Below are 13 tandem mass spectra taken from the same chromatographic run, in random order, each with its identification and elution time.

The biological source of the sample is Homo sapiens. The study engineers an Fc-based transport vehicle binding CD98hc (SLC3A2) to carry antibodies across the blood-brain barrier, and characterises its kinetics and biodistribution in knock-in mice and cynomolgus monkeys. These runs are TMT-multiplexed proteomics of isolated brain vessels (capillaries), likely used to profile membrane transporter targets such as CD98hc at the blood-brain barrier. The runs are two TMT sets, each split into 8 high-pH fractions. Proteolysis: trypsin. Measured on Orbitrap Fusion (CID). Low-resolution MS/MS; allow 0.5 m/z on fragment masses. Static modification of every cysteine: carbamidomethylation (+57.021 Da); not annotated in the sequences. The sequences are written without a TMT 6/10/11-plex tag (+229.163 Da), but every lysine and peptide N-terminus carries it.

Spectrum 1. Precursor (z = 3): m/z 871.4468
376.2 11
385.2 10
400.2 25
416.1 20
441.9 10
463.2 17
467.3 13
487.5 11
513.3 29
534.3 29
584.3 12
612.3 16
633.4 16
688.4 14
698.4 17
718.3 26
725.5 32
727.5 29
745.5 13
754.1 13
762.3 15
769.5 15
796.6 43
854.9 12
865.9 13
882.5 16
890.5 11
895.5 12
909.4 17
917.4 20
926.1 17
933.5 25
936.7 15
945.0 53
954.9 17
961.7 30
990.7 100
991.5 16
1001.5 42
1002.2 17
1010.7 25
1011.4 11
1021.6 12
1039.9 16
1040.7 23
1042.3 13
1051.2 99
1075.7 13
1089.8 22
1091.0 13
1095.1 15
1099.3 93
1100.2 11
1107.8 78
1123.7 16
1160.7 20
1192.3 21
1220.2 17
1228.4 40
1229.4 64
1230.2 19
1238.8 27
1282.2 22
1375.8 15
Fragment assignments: 376.2 = y(1); 463.2 = y(2); 534.3 = y(3); 633.4 = y(4); 762.3 = y(5); 890.5 = y(6); 1021.6 = y(7); 1099.3 = y(16)^2; 416.1 = b(2); 487.5 = b(6)^2; 796.6 = b(11)^2; 926.1 = b(13)^2; 990.7 = b(14)^2; 1039.9 = b(15)^2; 1075.7 = b(16)^2; 745.5 = y(5)-NH3
First choice: ADSWQRPFSTWMQEVASK (confidence 99%)
RT: 162.6 min

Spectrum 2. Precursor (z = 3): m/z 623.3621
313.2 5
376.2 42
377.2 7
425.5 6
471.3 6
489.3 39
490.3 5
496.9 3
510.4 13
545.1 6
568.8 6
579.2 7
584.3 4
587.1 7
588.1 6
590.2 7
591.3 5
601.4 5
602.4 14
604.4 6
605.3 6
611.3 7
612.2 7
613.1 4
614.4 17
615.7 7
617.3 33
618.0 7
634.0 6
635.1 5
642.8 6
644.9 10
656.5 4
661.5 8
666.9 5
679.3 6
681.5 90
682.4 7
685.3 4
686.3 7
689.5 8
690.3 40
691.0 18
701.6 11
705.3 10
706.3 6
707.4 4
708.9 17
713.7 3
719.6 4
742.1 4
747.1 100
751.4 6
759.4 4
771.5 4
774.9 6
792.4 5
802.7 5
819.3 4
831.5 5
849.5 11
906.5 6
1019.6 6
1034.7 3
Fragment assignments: 376.2 = y(1); 489.3 = y(2); 602.4 = y(3); 689.5 = y(4); 679.3 = b(5); 792.4 = b(6); 906.5 = b(8); 590.2 = b(10)^2; 690.3 = b(12)^2; 747.1 = b(13)^2; 471.3 = y(2)-H2O; 681.5 = b(12)-H2O^2; 510.4 = b(9)^2 or y(7)^2; 849.5 = y(5) or b(7); 617.3 = p-H2O^3; 377.2 = y(1) iso1; 490.3 = y(2) iso1
First choice: SGAAYIGGICSLLK (confidence 99%)
RT: 156.3 min

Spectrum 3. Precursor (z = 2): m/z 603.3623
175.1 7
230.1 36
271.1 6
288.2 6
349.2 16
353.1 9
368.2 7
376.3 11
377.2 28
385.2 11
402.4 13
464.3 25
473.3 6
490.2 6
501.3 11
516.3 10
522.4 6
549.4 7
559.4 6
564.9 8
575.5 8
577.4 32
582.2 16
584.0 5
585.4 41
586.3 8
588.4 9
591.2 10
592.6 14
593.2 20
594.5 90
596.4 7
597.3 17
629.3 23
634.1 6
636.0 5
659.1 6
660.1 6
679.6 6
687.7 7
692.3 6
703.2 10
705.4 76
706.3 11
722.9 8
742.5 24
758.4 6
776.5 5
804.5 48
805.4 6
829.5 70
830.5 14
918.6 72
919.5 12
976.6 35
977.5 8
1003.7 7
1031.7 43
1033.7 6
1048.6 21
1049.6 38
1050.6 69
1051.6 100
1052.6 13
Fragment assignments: 175.1 = y(1); 288.2 = y(2); 402.4 = y(3); 501.3 = y(4); 629.3 = y(5); 742.5 = y(6); 829.5 = y(7); 377.2 = b(1); 464.3 = b(2); 577.4 = b(3); 705.4 = b(4); 804.5 = b(5); 918.6 = b(6); 1031.7 = b(7); 271.1 = y(2)-NH3; 385.2 = y(3)-NH3; 559.4 = b(3)-H2O; 349.2 = a(1); 549.4 = a(3); 776.5 = a(5); 1003.7 = a(7); 594.5 = p-H2O^2; 706.3 = b(4) iso1; 805.4 = b(5) iso1; 830.5 = y(7) iso1; 919.5 = b(6) iso1
First choice: FSLQVNIR (confidence 99%)
RT: 115.8 min

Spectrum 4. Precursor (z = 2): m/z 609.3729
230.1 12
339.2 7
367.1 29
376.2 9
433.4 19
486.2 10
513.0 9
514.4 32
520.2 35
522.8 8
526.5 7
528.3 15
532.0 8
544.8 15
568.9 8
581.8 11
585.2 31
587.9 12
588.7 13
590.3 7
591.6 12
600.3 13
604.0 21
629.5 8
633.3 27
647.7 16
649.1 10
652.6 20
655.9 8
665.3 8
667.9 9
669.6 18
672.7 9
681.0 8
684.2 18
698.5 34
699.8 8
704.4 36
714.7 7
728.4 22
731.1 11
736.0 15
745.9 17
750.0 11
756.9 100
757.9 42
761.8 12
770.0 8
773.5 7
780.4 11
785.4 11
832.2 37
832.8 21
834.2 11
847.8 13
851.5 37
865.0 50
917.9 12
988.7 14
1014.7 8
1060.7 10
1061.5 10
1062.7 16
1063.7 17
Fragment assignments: 376.2 = y(1); 433.4 = y(2); 520.2 = y(3); 633.3 = y(4); 704.4 = y(5); 851.5 = y(6); 367.1 = b(1); 514.4 = b(2); 585.2 = b(3); 698.5 = b(4); 785.4 = b(5); 339.2 = a(1); 486.2 = a(2); 600.3 = p-H2O^2
First choice: HFALSGK (confidence 99%)
RT: 53.4 min

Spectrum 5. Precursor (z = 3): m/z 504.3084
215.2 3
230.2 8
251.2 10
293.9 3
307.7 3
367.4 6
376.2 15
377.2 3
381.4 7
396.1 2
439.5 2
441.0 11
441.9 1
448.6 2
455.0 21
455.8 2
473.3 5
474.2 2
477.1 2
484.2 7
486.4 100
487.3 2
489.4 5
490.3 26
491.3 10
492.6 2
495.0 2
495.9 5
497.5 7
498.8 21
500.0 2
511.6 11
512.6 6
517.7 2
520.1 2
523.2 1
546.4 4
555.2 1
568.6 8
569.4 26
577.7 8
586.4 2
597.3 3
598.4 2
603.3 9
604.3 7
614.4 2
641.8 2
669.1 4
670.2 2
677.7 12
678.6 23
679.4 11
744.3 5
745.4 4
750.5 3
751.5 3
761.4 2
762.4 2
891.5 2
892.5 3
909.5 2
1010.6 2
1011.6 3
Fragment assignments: 376.2 = y(1); 490.3 = y(2); 603.3 = y(3); 750.5 = y(4); 1010.6 = y(6); 251.2 = b(2)^2; 307.7 = b(3)^2; 761.4 = b(4); 381.4 = b(4)^2; 455.0 = b(5)^2; 511.6 = b(6)^2; 568.6 = b(7)^2; 484.2 = b(2)-NH3; 597.3 = b(3)-NH3; 377.2 = y(1) iso1; 491.3 = y(2) iso1
First choice: RDLFFLNK (confidence 99%)
RT: 115.3 min

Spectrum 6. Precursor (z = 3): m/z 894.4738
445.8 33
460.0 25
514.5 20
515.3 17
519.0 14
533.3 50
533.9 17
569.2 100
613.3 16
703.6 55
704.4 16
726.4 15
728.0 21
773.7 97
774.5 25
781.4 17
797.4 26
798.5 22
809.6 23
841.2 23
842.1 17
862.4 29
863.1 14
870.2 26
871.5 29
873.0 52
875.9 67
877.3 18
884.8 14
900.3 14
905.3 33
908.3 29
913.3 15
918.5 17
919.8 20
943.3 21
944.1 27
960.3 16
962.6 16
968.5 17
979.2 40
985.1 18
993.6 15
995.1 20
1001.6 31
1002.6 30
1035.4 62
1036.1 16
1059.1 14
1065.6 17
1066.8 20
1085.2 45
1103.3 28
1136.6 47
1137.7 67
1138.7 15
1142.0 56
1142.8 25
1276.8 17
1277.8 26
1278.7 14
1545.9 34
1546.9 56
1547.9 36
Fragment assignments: 514.5 = y(4); 613.3 = y(5); 726.4 = y(6); 797.4 = y(7); 1001.6 = y(9); 1276.8 = y(11); 1545.9 = y(14); 773.7 = y(14)^2; 781.4 = b(5); 918.5 = b(6); 460.0 = b(6)^2; 1065.6 = b(7); 533.3 = b(7)^2; 1136.6 = b(8); 569.2 = b(8)^2; 703.6 = b(11)^2; 841.2 = b(13)^2; 943.3 = b(15)^2; 1035.4 = b(17)^2; 1142.0 = b(19)^2; 1036.1 = y(19)-H2O^2
First choice: HLISTHFAPGDFQGFALVNPQR (confidence 99%)
RT: 132.4 min

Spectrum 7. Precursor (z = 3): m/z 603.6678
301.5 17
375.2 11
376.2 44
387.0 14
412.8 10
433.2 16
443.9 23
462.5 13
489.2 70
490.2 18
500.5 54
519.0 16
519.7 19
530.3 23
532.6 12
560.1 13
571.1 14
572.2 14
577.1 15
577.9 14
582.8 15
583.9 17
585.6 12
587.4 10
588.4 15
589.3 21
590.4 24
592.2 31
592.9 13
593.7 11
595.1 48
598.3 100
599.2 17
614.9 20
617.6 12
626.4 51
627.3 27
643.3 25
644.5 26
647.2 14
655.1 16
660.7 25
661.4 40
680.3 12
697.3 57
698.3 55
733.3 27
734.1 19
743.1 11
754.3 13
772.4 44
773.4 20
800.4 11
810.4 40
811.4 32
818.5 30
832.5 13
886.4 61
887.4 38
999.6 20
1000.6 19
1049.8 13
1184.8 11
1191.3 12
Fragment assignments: 489.2 = y(3); 626.4 = y(4); 697.3 = y(5); 810.4 = y(6); 462.5 = y(7)^2; 530.3 = b(3); 643.3 = b(4); 772.4 = b(5); 886.4 = b(6); 443.9 = b(6)^2; 999.6 = b(7); 500.5 = b(7)^2; 592.2 = b(9)^2; 490.2 = y(3) iso1; 627.3 = y(4) iso1; 773.4 = b(5) iso1; 887.4 = b(6) iso1
First choice: QTALENLLAHWQR (confidence 99%)
RT: 140.7 min

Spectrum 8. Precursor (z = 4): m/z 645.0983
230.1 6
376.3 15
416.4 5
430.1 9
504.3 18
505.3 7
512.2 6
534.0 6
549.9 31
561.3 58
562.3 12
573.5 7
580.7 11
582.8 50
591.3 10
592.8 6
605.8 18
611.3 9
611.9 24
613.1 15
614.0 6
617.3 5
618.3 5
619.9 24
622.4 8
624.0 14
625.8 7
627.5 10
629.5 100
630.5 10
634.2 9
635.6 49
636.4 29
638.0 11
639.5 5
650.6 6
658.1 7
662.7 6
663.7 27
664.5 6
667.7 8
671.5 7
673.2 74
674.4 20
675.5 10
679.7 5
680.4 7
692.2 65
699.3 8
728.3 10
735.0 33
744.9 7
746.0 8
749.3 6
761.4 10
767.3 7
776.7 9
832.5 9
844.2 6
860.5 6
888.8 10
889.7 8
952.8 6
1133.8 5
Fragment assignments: 376.3 = y(1); 504.3 = y(2); 561.3 = y(3); 832.5 = y(6); 591.3 = y(9)^2; 619.9 = y(10)^2; 767.3 = b(12)^2; 549.9 = b(13)^3; 582.8 = b(14)^3; 635.6 = b(16)^3; 673.2 = b(17)^3; 692.2 = b(18)^3; 735.0 = b(19)^3; 627.5 = a(5); 699.3 = y(17)^3 or b(11)^2; 505.3 = y(2) iso1; 562.3 = y(3) iso1
First choice: GPVTALCHCNGHLVSAIGQK (confidence 99%)
RT: 83.4 min

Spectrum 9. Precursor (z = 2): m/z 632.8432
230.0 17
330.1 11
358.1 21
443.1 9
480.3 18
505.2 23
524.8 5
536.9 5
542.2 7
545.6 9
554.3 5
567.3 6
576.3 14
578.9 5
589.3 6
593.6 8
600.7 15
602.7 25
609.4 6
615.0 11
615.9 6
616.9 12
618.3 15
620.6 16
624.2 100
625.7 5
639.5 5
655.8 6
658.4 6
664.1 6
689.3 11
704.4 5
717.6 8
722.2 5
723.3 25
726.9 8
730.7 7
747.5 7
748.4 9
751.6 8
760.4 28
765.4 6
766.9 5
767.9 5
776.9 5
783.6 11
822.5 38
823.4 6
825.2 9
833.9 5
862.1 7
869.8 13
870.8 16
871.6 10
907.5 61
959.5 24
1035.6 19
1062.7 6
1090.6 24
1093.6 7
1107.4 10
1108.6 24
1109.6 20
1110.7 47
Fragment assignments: 443.1 = y(3); 542.2 = y(4); 689.3 = y(5); 760.4 = y(6); 907.5 = y(7); 358.1 = b(1); 505.2 = b(2); 576.3 = b(3); 723.3 = b(4); 822.5 = b(5); 959.5 = b(6); 480.3 = b(6)^2; 1090.6 = b(7); 330.1 = a(1); 624.2 = p-H2O^2; 823.4 = b(5) iso1
First choice: QFAFVHMR (confidence 99%)
RT: 75.7 min

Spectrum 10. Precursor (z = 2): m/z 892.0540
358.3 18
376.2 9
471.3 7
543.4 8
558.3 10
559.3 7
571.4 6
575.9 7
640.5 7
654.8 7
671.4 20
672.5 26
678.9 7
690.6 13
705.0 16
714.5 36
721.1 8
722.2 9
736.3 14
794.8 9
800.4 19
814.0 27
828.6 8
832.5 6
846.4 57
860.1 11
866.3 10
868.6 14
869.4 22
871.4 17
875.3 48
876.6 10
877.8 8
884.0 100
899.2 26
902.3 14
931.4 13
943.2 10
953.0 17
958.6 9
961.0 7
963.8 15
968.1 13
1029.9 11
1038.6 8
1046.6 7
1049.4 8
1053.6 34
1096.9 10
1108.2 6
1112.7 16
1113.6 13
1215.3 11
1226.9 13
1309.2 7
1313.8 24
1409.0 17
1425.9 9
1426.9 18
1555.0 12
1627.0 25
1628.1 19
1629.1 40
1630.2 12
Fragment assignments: 376.2 = y(1); 671.4 = y(4); 1425.9 = y(11); 358.3 = b(1); 471.3 = b(2); 558.3 = b(3); 1112.7 = b(8); 884.0 = p-NH3^2; 1113.6 = b(8) iso1
First choice: QLSGNNIRPVVK (confidence 95%)
RT: 63.0 min

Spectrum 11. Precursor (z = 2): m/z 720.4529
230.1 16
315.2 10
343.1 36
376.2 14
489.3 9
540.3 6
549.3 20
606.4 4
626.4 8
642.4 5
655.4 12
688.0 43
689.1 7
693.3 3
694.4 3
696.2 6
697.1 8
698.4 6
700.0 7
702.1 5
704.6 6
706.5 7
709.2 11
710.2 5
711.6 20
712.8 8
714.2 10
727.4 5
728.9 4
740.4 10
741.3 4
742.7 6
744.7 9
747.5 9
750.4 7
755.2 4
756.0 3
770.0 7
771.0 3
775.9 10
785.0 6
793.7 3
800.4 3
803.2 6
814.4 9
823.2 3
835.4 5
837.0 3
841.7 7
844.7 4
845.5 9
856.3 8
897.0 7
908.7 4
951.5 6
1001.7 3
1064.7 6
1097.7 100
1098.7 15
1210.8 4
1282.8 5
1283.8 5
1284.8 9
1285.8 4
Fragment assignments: 376.2 = y(1); 489.3 = y(2); 727.4 = y(4); 1097.7 = y(8); 549.3 = y(8)^2; 343.1 = b(1); 951.5 = b(7); 1064.7 = b(8); 315.2 = a(1); 814.4 = y(5) or b(6); 711.6 = p-H2O^2; 1098.7 = y(8) iso1
First choice: IPSVSTHIK (confidence 98%)
RT: 73.9 min

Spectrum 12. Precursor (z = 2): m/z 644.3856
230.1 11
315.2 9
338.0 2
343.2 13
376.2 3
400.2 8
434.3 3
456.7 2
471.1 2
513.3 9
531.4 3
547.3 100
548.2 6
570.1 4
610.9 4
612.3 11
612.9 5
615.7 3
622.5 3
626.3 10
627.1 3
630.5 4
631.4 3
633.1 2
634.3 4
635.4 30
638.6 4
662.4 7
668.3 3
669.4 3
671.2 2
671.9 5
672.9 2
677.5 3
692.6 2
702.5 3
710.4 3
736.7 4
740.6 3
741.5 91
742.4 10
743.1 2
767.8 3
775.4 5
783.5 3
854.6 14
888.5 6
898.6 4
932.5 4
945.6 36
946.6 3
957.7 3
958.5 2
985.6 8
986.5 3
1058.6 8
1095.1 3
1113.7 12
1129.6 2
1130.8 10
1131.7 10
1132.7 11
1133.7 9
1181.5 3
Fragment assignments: 434.3 = y(3); 547.3 = y(4); 662.4 = y(5); 775.4 = y(6); 888.5 = y(7); 945.6 = y(8); 343.2 = b(1); 400.2 = b(2); 513.3 = b(3); 626.3 = b(4); 741.5 = b(5); 854.6 = b(6); 985.6 = b(7); 1113.7 = b(8); 315.2 = a(1); 635.4 = p-H2O^2; 548.2 = y(4) iso1; 627.1 = b(4) iso1; 742.4 = b(5) iso1; 946.6 = y(8) iso1; 986.5 = b(7) iso1
First choice: IGLLDLMQR (confidence 99%)
RT: 159.8 min

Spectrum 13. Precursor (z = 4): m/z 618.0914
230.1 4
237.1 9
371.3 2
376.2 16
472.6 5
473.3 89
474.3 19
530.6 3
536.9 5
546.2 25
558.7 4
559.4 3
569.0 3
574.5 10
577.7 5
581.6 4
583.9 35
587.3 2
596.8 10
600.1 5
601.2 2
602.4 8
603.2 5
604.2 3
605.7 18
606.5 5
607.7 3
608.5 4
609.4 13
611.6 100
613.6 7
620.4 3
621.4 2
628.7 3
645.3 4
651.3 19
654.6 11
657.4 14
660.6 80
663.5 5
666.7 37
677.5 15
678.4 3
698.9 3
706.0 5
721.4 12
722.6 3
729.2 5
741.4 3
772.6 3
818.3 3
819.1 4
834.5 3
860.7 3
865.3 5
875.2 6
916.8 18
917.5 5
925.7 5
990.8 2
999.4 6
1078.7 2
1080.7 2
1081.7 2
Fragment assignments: 376.2 = y(1); 473.3 = y(2); 237.1 = y(2)^2; 620.4 = y(3); 721.4 = y(4); 834.5 = y(5); 741.4 = b(4); 677.5 = b(9)^2; 706.0 = b(10)^2; 546.2 = b(12)^3; 875.2 = b(13)^2; 583.9 = b(13)^3; 666.7 = b(15)^3; 602.4 = y(3)-H2O; 587.3 = b(3)-NH3; 474.3 = y(2) iso1; 722.6 = y(4) iso1
First choice: VQFHTCTIHGPQLTFPK (confidence 99%)
RT: 107.9 min